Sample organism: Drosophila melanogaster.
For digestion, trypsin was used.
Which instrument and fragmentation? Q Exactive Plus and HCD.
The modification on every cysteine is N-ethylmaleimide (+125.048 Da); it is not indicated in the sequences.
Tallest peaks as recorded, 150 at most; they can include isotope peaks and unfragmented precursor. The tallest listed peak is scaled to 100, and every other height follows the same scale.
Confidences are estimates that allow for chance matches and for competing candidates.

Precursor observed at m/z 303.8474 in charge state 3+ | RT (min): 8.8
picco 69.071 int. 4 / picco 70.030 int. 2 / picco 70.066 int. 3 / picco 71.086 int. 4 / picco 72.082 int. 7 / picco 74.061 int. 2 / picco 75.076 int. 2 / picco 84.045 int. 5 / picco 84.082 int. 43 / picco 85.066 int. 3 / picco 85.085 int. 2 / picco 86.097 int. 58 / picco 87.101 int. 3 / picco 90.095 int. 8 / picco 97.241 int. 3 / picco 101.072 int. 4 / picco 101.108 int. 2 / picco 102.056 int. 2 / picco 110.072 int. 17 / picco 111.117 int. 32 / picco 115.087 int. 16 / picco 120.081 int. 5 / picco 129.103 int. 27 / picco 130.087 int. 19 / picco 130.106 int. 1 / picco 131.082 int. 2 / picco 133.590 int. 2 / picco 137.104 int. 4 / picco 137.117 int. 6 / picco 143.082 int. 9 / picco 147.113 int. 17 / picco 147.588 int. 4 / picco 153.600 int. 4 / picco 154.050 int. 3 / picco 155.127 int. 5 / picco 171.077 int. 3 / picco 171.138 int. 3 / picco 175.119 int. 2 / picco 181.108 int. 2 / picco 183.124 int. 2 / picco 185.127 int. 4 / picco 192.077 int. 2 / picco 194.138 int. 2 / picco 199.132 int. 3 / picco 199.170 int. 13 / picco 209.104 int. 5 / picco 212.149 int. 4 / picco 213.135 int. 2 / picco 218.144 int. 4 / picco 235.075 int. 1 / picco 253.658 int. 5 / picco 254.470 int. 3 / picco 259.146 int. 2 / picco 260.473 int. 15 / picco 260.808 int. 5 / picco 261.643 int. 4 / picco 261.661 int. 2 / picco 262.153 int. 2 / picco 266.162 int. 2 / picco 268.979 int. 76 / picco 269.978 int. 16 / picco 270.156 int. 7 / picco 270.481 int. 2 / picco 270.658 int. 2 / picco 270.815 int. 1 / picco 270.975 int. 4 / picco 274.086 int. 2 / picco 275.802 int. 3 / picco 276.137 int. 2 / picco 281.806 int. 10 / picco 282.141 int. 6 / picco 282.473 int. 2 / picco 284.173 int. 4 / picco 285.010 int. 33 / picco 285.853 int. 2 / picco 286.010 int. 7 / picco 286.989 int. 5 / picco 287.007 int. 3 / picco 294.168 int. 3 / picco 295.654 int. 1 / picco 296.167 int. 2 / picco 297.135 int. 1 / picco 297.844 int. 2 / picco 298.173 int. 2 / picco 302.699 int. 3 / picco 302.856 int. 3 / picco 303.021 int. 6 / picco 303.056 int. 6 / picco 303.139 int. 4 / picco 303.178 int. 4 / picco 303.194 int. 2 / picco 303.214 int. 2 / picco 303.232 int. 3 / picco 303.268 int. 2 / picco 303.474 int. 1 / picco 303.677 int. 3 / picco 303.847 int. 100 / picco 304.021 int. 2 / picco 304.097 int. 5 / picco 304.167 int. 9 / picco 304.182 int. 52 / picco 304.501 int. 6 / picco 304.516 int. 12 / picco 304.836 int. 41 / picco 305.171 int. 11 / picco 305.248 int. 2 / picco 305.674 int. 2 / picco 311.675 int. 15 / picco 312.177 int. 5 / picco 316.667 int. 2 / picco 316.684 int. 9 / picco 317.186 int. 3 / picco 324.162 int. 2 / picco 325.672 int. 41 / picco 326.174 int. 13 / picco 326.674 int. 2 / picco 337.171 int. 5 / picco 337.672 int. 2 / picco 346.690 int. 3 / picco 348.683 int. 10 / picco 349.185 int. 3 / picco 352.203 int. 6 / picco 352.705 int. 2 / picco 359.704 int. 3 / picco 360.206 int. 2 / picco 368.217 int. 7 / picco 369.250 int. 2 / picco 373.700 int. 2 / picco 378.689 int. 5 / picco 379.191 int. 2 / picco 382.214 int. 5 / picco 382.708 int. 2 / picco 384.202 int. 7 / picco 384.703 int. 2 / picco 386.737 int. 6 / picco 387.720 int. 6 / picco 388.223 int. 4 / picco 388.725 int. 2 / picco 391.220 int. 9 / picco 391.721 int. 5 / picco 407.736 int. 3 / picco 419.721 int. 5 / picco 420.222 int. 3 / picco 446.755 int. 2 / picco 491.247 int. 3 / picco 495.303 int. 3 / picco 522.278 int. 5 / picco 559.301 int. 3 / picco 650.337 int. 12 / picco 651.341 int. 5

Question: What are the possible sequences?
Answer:
#1 HRVEQLK (prob. 90%)

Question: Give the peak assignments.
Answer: [(72.082, "immonium V"), (74.061, "y1²⁺"), (84.045, "immonium E-H2O"), (84.082, "immonium K-NH3"), (85.085, "immonium K-NH3 isotope"), (86.097, "immonium L/I"), (87.101, "immonium L/I isotope"), (101.072, "immonium Q"), (101.108, "immonium K"), (102.056, "immonium E"), (110.072, "immonium H"), (129.103, "y1-H2O"), (130.087, "y1-NH3"), (130.106, "y1-H2O isotope"), (147.113, "y1"), (147.588, "b2²⁺"), (261.643, "b4²⁺"), (294.168, "b2"), (297.844, "prec-H2O³⁺"), (298.173, "prec-NH3³⁺"), (303.847, "prec³⁺"), (316.667, "b5-H2O²⁺"), (325.672, "b5²⁺"), (326.174, "b5²⁺ isotope"), (326.674, "b5²⁺ 2nd isotope"), (373.700, "b6-NH3²⁺"), (382.214, "b6²⁺"), (386.737, "y6²⁺"), (522.278, "b4"), (650.337, "b5"), (651.341, "b5 isotope")]